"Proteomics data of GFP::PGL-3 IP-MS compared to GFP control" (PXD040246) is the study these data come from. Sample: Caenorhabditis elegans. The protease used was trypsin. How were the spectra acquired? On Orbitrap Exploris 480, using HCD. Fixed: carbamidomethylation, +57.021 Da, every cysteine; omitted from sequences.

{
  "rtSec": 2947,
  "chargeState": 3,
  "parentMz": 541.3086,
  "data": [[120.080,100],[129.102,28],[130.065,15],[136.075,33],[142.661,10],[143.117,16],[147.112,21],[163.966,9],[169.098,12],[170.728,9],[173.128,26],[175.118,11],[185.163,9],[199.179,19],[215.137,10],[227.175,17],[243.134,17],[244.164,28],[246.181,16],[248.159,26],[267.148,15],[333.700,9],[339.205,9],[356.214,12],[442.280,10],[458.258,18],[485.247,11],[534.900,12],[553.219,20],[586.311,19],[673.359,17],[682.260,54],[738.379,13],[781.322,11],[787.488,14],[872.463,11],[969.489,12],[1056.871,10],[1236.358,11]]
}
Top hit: LLLELAPAGASGAPDVK (prob. 0.99)
Molecular formula: C73H124N18O23; Calculated mass: 1620.9087 Da; Cleavages seen: 8 of 16; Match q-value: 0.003; Taxon: Caenorhabditis elegans; Measured neutral mass: 1620.904 Da
Fragment matches: [(129.102, "y_1-18"), (147.112, "y_1"), (199.179, "a_2"), (227.175, "b_2"), (246.181, "y_2"), (356.214, "internal LLE"), (458.258, "y_4"), (485.247, "y_11^2"), (586.311, "y_6"), (673.359, "y_7"), (872.463, "y_10"), (969.489, "y_11")]